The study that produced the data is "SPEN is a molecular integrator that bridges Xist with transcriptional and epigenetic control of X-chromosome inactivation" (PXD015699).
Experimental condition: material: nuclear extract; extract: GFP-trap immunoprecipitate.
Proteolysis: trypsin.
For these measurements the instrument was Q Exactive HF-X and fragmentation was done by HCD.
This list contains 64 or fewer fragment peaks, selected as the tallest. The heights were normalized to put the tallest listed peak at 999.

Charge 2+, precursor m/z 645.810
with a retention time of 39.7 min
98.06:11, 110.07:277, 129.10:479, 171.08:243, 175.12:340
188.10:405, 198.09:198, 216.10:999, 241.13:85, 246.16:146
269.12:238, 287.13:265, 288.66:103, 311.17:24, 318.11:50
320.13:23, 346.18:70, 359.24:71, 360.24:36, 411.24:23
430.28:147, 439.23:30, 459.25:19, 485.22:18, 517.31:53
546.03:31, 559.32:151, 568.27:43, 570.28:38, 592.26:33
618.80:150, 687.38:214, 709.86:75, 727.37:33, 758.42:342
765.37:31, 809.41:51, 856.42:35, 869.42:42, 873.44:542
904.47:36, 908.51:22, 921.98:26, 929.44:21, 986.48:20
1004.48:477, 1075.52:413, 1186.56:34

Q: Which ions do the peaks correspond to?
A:
175.12  y1
188.10  a2
198.09  b2-H2O
216.10  b2
246.16  y2
269.12  b3-H2O
287.13  b3
318.11  int(AMD)
359.24  y3
430.28  y4
559.32  y5
687.38  y6
758.42  y7
856.42  y8-NH3
873.44  y8
986.48  y9-H2O
1004.48  y9
1075.52  y10

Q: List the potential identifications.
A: NTAMDAQEALAR [99%]